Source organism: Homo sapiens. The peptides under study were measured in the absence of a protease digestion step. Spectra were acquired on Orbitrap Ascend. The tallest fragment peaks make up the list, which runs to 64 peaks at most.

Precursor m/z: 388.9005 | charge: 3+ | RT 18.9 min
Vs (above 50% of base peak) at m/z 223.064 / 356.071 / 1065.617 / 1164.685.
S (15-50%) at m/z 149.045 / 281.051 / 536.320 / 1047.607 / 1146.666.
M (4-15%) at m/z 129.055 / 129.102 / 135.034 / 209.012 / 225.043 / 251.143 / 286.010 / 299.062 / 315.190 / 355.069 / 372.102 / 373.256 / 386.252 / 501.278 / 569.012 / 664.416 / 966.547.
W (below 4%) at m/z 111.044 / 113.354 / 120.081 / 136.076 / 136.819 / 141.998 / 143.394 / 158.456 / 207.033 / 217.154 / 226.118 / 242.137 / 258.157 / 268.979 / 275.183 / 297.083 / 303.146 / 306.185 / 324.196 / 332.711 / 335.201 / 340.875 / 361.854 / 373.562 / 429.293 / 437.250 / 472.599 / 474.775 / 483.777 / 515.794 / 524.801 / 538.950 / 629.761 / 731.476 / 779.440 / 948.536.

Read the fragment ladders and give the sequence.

The precursor ion (m/z 388.9005, charge 3+) has a neutral mass of 1163.680 Da.

y series, reading in from the C-terminus, initial value water plus a proton (19.018):
y2 217.154: +198.136 = perhaps V + V
y3 373.256: +156.102 = R
y4 536.320: +163.064 = Y
y5 664.416: +128.096 = K
y6 779.440: +115.024 = D
MH+ minus the last y ion: 385.25 = an unread stretch

Series: b; read from: N-terminus; start: a proton (1.007):
b2 258.157: +257.150 = a mass that would fit E + K, or R + T
b3 386.252: +128.095 = K
b4 501.278: +115.026 = D
b 948.536: +447.258 = an unread stretch
b 1047.607: +99.071 = V
The last b ion falls 99.07 short of MH+ minus water, which corresponds to V

These steps get as far as [257.150 Da]KDKYRVV, leaving the gaps open.

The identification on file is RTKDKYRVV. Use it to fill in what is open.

257.150 = RT (calculated 257.149)
Total: 1163.677 Da calculated, 1163.680 Da from the precursor.

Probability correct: 99%
What each peak is:
ion	m/z
precursor	1164.685
y4	536.320
b8	1047.607
b4	501.278
y5	664.416
b3	386.252
y3	373.256
b5 2+	315.190
b4 2+	251.143
Y immonium	136.076
b7	948.536
b8-NH3 2+	515.794
y6	779.440
b7 2+	474.775
b2	258.157
y5 2+	332.711
y5-NH3 2+	324.196
b5-H2O 2+	306.185
b4-H2O 2+	242.137
y2	217.154